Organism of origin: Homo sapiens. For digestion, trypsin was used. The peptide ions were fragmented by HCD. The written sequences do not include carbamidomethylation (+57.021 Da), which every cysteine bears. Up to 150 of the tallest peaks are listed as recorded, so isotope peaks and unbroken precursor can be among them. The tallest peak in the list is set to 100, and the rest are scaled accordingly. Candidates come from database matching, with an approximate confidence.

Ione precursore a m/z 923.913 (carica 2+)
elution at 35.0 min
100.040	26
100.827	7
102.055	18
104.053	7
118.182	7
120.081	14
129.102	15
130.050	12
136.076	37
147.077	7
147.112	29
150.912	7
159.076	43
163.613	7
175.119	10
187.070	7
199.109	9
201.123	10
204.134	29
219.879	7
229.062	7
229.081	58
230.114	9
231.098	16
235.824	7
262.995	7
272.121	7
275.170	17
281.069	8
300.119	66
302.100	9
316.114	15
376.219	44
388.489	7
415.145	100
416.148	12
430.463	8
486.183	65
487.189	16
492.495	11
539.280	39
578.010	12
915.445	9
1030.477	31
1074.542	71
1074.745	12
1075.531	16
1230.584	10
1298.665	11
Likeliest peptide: [Acetyl]-GEADAMSLDGGYVYTAGK
Match confidence: very high
Modified residues: acetylation on the N-terminus
Chemical formula: C79H119N19O30S
Calculated monoisotopic mass: 1845.8091 Da
Intensity explained: 71%
Protein match: Lactotransferrin (LTF, P02788)
Position in protein: 406-423
Order taken from the database: S7-L8, G10-V13
Labelled peaks: y1 (147.112), y2 (204.134), y3 (275.170), y4 (376.219), y5 (539.280), y9 (915.445), y10 (1030.477), y12 (1230.584), b1 (100.040), b2 (229.081), b3 (300.119), b4 (415.145), b5 (486.183), y1-H2O (129.102), a3 (272.121), internal-AD-CO (159.076), internal-AD (187.070), internal-SL (201.123), internal-TAG (230.114), internal-EAD (316.114), Imm-E (102.055), Imm-M (104.053), Imm-Y (136.076), b4 M+1 (416.148), b5 M+1 (487.189)